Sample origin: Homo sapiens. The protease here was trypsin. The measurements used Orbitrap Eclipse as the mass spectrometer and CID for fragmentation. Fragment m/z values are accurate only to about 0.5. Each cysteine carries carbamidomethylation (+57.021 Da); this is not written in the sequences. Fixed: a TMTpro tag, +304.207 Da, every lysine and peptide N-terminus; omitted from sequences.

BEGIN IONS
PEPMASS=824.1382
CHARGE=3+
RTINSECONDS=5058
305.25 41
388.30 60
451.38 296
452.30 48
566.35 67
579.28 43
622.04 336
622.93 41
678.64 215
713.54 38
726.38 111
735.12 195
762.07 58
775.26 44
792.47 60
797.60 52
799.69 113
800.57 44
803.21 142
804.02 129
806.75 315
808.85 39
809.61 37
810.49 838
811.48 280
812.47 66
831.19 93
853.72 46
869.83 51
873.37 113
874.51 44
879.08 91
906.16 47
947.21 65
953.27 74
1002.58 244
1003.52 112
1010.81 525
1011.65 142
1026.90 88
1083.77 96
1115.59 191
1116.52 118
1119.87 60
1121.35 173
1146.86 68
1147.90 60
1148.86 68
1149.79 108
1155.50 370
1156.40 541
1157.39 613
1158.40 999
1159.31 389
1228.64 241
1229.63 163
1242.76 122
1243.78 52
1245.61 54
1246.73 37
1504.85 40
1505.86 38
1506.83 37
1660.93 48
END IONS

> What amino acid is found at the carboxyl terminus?
The residue is lysine (K).

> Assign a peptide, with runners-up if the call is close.
NCFFEIIKPFDK, high, 99%

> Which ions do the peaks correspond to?
y1: 451.38
y1 iso1: 452.30
y2: 566.35
b2: 579.28
y5²⁺: 622.04
y6²⁺: 678.64
y3: 713.54
b3: 726.38
y7²⁺: 735.12
y4-H2O: 792.47
y8²⁺: 799.69
y4: 810.49
y4 iso1: 811.48
b8²⁺: 831.19
b4 or y9²⁺: 873.37
b10²⁺: 953.27
b5: 1002.58
b5 iso1: 1003.52
b11²⁺: 1010.81
y11²⁺: 1026.90
b6: 1115.59
b6 iso1: 1116.52
b7: 1228.64
b7 iso1: 1229.63
y5: 1242.76
y5 iso1: 1243.78
b8: 1660.93

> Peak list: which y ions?
y1, y2, y3, y4, y5, y6, y7, y8 and y11.